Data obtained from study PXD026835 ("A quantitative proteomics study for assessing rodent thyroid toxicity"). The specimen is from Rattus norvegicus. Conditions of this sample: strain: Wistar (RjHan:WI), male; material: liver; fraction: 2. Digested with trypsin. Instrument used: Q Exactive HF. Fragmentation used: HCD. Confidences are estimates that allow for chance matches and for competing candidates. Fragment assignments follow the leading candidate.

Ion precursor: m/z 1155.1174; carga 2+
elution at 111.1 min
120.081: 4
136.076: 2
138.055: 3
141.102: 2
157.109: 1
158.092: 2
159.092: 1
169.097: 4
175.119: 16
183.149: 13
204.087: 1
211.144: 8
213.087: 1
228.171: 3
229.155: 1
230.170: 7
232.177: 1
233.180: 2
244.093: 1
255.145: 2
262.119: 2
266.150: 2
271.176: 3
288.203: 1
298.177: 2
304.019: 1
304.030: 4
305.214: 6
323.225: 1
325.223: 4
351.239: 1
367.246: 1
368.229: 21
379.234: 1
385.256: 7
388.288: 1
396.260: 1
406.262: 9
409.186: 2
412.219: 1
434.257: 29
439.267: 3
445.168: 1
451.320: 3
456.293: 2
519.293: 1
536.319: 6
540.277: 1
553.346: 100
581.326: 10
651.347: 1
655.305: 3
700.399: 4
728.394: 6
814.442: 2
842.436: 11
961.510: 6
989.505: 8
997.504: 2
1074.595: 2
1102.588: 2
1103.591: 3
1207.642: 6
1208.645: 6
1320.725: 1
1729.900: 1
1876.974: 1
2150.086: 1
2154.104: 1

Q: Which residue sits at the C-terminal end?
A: That is arginine (R).

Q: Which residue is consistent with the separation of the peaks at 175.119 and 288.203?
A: Delta = 113.084; match: leucine or isoleucine (L/I) (residue mass 113.084).

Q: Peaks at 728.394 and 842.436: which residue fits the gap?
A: The gap equals 114.042 and corresponds to asparagine (N), which has a residue mass of 114.043.

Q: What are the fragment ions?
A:
m/z 175.119: y1
m/z 288.203: y2
m/z 385.256: y3
m/z 456.293: y4
m/z 553.346: y5
m/z 997.504: y9
m/z 1207.642: y11
m/z 1320.725: y12
m/z 434.257: b1
m/z 581.326: b2
m/z 728.394: b3
m/z 842.436: b4
m/z 989.505: b5
m/z 1102.588: b6
m/z 157.109: y1-18
m/z 158.092: y1-17
m/z 271.176: y2-17
m/z 367.246: y3-18
m/z 368.229: y3-17
m/z 439.267: y4-17
m/z 536.319: y5-17
m/z 651.347: y6-17
m/z 406.262: a1
m/z 700.399: a3
m/z 814.442: a4
m/z 961.510: a5
m/z 1074.595: a6
m/z 141.102: int. PA-28
m/z 169.097: int. PA
m/z 183.149: int. LP-28
m/z 211.144: int. LP
m/z 213.087: int. DP
m/z 244.093: int. QD
m/z 262.119: int. FN
m/z 266.150: int. PAP
m/z 298.177: int. PLS
m/z 379.234: int. PAPI
m/z 409.186: int. FFN
m/z 412.219: int. PLSN
m/z 445.168: int. SNQD
m/z 540.277: int. PLSNQ
m/z 655.305: int. PLSNQD
m/z 120.081: Imm-F
m/z 305.214: cleaved tag
m/z 1103.591: b6 isotope
m/z 1208.645: y11 isotope

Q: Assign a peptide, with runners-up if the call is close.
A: (+304.21)-EFFNFLPLSNQDPAPIR (confidence 0.99)

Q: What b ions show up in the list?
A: b1, b2, b3, b4, b5 and b6.

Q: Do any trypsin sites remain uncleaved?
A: The peptide contains none.

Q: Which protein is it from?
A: Propionyl-CoA carboxylase beta chain, mitochondrial (Pccb, A6I2G1), residues 275 to 291.

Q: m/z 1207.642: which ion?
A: m/z 1207.642 is y11: the last 11 residues (PLSNQDPAPIR), charge 1+.